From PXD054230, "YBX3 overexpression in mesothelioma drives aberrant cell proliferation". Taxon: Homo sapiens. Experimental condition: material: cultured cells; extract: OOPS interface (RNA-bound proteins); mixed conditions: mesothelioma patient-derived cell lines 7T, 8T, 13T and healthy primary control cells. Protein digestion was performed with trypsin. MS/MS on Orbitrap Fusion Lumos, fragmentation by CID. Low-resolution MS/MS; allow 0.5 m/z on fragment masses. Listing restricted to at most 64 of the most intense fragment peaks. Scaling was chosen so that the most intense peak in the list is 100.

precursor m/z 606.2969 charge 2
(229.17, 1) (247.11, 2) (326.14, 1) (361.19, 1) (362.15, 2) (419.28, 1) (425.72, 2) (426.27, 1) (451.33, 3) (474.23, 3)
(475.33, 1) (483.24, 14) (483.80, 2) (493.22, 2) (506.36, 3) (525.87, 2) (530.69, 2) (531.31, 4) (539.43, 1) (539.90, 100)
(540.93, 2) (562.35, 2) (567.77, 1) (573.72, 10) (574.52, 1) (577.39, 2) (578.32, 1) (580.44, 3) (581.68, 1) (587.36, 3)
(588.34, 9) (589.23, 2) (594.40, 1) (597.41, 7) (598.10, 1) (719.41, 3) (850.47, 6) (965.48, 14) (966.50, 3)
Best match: [TMTpro]-NSVNMDLD, almost certain, 99%
Modified residues: a TMTpro tag on the N-terminus
Elemental formula: C43[13C]7H83N11[15N]2O19S
Calculated mass: 1210.5824 Da
Mass error: -2.6 ppm
Explained intensity: 26%
Cleavages seen: 5 of 7
Source protein: Heat shock protein 105 kDa (HSPH1, Q92598)
Species: Homo sapiens
Annotation:
mz,ion
247.11,y2+
362.15,y3+
419.28,b1+
493.22,y4+
506.36,b2+
577.39,a3+
587.36,b3-H2O+
588.34,b3-NH3+
597.41,precursor-H2O++
719.41,b4+
850.47,b5+
965.48,b6+
966.50,b6+ isotope